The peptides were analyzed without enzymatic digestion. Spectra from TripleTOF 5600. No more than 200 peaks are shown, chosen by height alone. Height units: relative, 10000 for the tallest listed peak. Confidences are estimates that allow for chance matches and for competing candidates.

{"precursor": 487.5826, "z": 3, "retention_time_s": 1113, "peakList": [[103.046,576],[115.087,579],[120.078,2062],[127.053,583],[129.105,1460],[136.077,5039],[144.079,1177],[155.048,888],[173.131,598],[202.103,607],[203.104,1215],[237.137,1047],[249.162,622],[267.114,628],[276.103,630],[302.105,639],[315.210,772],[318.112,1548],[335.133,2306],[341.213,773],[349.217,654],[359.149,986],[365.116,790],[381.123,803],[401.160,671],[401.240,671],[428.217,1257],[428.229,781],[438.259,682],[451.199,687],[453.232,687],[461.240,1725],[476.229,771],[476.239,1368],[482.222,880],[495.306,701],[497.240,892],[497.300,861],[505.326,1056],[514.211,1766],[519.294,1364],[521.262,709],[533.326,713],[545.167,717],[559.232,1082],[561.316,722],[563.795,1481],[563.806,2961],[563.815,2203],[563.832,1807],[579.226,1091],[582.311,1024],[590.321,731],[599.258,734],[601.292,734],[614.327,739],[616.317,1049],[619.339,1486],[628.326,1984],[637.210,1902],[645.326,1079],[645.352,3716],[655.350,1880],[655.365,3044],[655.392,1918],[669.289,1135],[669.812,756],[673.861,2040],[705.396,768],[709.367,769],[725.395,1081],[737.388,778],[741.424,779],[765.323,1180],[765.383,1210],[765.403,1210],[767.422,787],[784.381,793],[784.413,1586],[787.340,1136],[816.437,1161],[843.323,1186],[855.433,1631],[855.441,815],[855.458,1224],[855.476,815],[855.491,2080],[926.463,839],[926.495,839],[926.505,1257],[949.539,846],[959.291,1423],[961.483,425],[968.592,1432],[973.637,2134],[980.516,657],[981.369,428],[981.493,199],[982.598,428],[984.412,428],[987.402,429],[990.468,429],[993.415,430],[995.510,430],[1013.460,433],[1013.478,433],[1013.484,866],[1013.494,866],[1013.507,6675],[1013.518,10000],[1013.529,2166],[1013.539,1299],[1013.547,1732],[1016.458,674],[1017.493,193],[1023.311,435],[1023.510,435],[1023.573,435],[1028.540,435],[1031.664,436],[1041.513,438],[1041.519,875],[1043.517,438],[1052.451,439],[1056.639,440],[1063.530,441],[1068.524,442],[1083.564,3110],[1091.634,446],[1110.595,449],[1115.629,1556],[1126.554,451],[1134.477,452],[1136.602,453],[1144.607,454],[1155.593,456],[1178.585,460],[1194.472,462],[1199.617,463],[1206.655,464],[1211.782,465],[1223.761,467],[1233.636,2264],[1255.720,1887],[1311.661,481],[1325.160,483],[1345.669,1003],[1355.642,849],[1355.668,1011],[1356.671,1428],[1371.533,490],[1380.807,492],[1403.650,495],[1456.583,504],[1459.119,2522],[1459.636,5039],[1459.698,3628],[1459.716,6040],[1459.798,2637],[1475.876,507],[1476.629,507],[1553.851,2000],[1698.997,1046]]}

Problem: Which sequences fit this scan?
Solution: NGYISAAELRHVM (very high, 99%)

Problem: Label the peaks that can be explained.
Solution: 655.37 y5, 784.41 y6, 855.46 y7, 428.23 y7^2+, 926.50 y8, 1013.52 y9, 563.81 y10^2+, 645.33 y11^2+, 673.86 y12^2+, 335.13 b3, 1311.66 b12, 995.51 y9-H2O, 155.05 b2-NH3, 318.11 b3-NH3, 144.08 a2, 136.08 imm Y

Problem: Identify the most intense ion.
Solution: The ion at m/z 1013.518 is y9, corresponding to the last 9 residues (SAAELRHVM), charge 1+.

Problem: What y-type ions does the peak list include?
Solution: y5, y6, y7, y8, y9, y10, y11 and y12.